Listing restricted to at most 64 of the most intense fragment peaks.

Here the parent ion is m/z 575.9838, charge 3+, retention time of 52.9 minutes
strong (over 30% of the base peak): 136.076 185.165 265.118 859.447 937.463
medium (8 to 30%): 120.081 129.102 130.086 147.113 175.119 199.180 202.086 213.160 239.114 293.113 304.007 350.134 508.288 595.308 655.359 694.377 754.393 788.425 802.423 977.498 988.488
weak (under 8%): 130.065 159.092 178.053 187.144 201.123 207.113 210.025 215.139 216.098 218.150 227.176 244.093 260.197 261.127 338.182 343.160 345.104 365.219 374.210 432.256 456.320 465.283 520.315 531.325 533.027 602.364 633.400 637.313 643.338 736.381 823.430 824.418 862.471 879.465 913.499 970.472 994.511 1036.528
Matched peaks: y1+ at 175.119 | y4+ at 432.256 | y5+ at 531.325 | y6+ at 602.364 | y8+ at 788.425 | b7+ at 754.393 | b6-H2O+ at 637.313 | b7-H2O+ at 736.381
Candidates, best first: {"HSVLMSVIAGEAVASVR": "very likely, 90%"}
Theoretical neutral mass: 1724.9243 Da
Mass error: +3.0 ppm
Bonds covered: 6 of 16
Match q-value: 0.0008
Protein's organism: Homo sapiens
Residues whose order the peaks leave open: H1-V7, I8-A9, G10-E11, A14-V16
Probable second peptide in the scan: YEGFFGLYR, 2+, precursor 576.28. Ions: b2+ at 293.113 | y2+ at 338.182 | b3+ at 350.134 | y4+ at 508.288 | y5+ at 655.359 | y6+ at 802.423 | y7+ at 859.447 | y8+ at 988.488

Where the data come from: The analysed material came from Homo sapiens. Sample conditions: material: oocyte (single cell); time: metaphase II; treatment: in vitro maturation. The digest was prepared with trypsin. Instrument: Q Exactive HF, HCD.